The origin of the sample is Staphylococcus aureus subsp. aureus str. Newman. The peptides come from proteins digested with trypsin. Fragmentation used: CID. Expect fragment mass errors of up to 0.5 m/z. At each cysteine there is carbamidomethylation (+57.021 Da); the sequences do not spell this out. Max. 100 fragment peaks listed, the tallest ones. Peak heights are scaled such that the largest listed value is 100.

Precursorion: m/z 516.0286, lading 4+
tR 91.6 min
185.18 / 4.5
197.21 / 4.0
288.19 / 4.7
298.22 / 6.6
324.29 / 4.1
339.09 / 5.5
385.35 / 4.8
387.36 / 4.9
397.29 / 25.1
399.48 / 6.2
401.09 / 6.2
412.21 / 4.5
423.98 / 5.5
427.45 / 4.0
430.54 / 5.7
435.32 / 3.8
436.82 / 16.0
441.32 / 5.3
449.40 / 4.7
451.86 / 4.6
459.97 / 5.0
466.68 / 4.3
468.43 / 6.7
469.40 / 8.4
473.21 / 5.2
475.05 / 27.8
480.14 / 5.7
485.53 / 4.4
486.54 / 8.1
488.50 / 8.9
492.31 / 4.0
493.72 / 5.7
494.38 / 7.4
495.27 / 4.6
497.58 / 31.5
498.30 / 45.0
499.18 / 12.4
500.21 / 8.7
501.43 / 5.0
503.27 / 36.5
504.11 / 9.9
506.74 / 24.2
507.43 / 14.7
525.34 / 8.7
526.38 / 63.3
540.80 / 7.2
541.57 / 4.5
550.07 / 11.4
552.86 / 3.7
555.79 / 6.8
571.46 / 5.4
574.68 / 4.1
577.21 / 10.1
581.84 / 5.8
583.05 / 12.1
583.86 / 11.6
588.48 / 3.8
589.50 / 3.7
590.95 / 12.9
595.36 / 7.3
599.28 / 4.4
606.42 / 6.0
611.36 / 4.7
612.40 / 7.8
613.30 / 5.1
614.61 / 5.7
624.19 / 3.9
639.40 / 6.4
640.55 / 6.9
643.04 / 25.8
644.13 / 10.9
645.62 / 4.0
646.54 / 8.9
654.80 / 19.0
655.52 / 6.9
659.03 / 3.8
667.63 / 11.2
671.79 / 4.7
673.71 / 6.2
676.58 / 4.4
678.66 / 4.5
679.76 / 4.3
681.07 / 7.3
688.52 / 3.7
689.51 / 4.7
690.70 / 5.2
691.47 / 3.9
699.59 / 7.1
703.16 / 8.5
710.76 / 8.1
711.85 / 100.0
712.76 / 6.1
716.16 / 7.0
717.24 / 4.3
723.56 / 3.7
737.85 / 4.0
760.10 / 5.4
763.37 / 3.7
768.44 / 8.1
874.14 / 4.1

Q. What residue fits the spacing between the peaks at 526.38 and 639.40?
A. Measured gap 113.02 versus residue mass 113.08: a match to leucine or isoleucine (L/I).

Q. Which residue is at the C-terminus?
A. Arginine [R].

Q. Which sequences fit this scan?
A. IDHYLGK(+8)DMVQNIEVLR(+10) - 0.98

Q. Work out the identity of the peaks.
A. y1 at 185.18, y2 at 298.22, y3 at 397.29, y4 at 526.38, b10(2+) at 590.95, y5 at 639.40, b11(2+) at 654.80, y12(2+) at 710.76, b12(2+) at 711.85, b13(2+) at 768.44

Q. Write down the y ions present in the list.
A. y1, y2, y3, y4, y5 and y12.

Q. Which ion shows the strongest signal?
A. At m/z 711.85 the ion is b12(2+), which denotes the first 12 residues (IDHYLGKDMVQN), charge 2+.

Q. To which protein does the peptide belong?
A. Glucose-6-phosphate 1-dehydrogenase (zwf, A0A0H3KGM7), residues 180 to 196.

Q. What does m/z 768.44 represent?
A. m/z 768.44 = b13(2+); the first 13 residues (IDHYLGKDMVQNI), charge 2+.